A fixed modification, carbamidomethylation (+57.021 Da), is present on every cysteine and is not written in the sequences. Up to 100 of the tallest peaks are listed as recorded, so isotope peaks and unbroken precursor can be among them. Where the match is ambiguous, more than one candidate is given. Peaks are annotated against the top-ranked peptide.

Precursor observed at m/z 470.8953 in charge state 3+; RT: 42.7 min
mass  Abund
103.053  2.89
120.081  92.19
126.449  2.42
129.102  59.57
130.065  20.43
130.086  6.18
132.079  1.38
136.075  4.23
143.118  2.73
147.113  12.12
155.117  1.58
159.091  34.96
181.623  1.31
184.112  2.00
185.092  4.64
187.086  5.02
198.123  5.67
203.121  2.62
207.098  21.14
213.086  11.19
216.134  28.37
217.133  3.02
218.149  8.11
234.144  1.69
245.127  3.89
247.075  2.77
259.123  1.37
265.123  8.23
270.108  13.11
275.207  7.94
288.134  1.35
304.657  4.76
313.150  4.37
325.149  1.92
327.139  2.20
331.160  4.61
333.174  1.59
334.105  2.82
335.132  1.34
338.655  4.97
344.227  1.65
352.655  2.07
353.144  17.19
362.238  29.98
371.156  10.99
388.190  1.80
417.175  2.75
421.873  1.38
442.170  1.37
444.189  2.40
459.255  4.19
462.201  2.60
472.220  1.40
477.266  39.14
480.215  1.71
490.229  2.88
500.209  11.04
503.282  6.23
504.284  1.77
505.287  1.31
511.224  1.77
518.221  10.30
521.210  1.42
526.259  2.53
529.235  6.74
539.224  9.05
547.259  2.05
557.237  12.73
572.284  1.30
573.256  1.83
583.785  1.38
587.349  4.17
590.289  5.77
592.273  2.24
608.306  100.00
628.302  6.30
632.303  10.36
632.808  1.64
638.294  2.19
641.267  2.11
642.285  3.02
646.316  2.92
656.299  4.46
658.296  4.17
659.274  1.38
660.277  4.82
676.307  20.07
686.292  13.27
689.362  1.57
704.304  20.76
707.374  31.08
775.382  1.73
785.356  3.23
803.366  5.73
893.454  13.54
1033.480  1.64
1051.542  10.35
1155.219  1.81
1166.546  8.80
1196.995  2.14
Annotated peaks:
147.113  y1 +K
275.207  y2 +K
362.238  y3 +S
181.623  y3^2+
477.266  y4 +D
608.306  y5 +M
304.657  y5^2+
707.374  y6 +V
893.454  y7 +W
526.259  y9^2+ +GT
1166.546  y10 +D
583.785  y10^2+
632.303  y11^2+ +P
421.873  y11^3+
245.127  b2 +FP
417.175  b4 +DG
518.221  b5 +T
704.304  b6 +W
803.366  b7 +V
129.102  y1-18
130.086  y1-17
344.227  y3-18
459.255  y4-18
590.289  y5-18
689.362  y6-18
500.209  b5-18
686.292  b6-18
785.356  b7-18
217.133  a2
490.229  a5
676.307  a6
185.092  internal-PD-28
198.123  internal-SK-18
213.086  internal-PD
216.134  internal-SK
247.075  internal-MD
270.108  internal-PDG
288.134  internal-TW
313.150  internal-DSK-18
331.160  internal-DSK
334.105  internal-MDS
371.156  internal-PDGT
462.201  internal-MDSK
557.237  internal-PDGTW
656.299  internal-PDGTWV
120.081  imm. F
159.091  imm. W
632.808  y11^2+ iso1
First choice: FPDGTWVMDSKK - confident
Mods: none | Precursor error: -0.6 ppm | Matched intensity: 76% | Bond coverage: 11 of 11 | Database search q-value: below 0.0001

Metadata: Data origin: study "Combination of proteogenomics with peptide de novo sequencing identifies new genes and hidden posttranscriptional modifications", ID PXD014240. The sample originates from Sordaria macrospora. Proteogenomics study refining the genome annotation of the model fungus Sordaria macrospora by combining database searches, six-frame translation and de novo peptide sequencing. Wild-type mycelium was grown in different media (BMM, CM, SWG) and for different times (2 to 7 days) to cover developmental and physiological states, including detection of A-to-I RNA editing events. Recorded for this sample: strain: R19027 (wild type); genotype: wild type; genome: PRJNA391581; material: mycelium; time: 7 days; medium: BMM liquid medium; method: trypsin digestion, pH 8. Enzyme: trypsin.